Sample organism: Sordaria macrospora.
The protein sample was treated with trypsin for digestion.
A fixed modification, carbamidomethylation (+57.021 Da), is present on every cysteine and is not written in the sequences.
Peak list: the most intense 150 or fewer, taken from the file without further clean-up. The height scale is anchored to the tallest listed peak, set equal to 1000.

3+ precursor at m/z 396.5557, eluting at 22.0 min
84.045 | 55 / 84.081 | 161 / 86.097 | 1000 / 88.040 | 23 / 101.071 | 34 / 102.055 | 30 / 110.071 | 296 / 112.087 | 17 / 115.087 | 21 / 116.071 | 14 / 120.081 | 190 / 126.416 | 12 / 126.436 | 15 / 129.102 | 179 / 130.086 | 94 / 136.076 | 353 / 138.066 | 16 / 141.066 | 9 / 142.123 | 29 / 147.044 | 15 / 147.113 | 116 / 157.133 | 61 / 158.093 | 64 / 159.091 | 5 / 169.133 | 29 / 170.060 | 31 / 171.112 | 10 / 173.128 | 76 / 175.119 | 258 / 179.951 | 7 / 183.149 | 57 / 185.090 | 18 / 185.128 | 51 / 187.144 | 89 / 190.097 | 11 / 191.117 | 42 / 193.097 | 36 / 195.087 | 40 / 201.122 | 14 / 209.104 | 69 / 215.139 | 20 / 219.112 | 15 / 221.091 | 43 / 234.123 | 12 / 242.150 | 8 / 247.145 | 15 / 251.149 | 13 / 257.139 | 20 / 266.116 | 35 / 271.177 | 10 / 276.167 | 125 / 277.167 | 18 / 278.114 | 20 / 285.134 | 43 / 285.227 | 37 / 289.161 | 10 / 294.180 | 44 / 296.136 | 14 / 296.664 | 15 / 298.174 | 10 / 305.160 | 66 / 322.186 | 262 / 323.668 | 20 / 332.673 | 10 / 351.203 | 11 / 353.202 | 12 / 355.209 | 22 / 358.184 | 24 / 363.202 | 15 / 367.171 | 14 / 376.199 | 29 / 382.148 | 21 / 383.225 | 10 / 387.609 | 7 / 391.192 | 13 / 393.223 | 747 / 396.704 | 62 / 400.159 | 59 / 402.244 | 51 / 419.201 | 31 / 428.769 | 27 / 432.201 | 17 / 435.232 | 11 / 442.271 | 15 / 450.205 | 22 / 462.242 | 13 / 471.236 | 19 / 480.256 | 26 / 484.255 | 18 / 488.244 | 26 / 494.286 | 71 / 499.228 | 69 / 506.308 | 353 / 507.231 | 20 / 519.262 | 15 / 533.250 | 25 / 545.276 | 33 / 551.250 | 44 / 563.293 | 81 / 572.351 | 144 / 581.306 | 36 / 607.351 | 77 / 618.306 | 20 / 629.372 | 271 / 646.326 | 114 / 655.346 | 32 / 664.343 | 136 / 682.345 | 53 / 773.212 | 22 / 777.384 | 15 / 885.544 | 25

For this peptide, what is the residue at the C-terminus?
Arginine (R)

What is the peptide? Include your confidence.
IAHGTTTLAFR
Probability: 99%

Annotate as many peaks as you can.
86.10 (imm(L/I)), 110.07 (imm(H)), 112.09 (imm(R-17)), 120.08 (imm(F)), 157.13 (a2), 158.09 (y1-17), 175.12 (y1), 185.13 (b2), 187.14 (internal-TL-28), 191.12 (internal-AF-28), 195.09 (internal-HG), 209.10 (internal-AH), 215.14 (internal-TL), 219.11 (internal-AF), 296.14 (internal-HGT), 305.16 (y2-17), 322.19 (b3), 332.67 (b7-18^2), 367.17 (internal-AHGT), 376.20 (y3-17), 393.22 (y3), 462.24 (b5-18), 480.26 (b5), 506.31 (y4), 563.29 (b6-18), 581.31 (b6), 607.35 (y5), 664.34 (b7-18), 682.35 (b7)

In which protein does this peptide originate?
Proteasome subunit beta (SMACR_02780, A0A8S8ZVE2), residues 66 to 76.

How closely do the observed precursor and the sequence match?
Expected m/z 396.5559; deviation -0.5 ppm.

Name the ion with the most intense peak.
Ion imm(L/I) is the peak at m/z 86.097: the immonium ion of leucine or isoleucine.